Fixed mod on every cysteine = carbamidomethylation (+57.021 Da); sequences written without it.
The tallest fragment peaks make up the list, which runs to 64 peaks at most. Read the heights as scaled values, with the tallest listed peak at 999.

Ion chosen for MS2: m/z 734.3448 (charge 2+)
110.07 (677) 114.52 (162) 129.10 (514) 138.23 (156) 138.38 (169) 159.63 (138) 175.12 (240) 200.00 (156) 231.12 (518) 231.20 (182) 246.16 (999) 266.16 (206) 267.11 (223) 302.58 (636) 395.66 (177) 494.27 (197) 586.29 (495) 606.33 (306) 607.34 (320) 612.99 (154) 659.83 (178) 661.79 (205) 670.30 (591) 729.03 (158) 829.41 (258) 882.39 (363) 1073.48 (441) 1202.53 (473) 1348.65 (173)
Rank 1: KHEEDSGVPQDAR (0.99)
Formula: C59H94N20O24; Calculated monoisotopic mass: 1466.6750 Da; Mass error: +0.0 ppm; Backbone bonds with an ion: 7 of 12; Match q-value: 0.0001; Organism: Aspergillus brasiliensis; Neutral mass: 1466.675 Da; Residues whose order the peaks leave open: E4-D5, S6-V8, P9-D11
Interpreted peaks:
m/z 110.07: H immonium
m/z 175.12: y1
m/z 246.16: y2
m/z 266.16: b2
m/z 267.11: int HE
m/z 586.29: y5
m/z 661.79: y12-17^2+
m/z 670.30: y12^2+
m/z 829.41: y8
m/z 882.39: b8
m/z 1073.48: y10
m/z 1202.53: y11

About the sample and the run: Species: Aspergillus brasiliensis CBS 101740. Recorded for this sample: strain: CBS 101740; material: conidia; treatment: untreated control; dose: 0 J/cm2. The protease here was trypsin. MS/MS acquired on Q Exactive HF.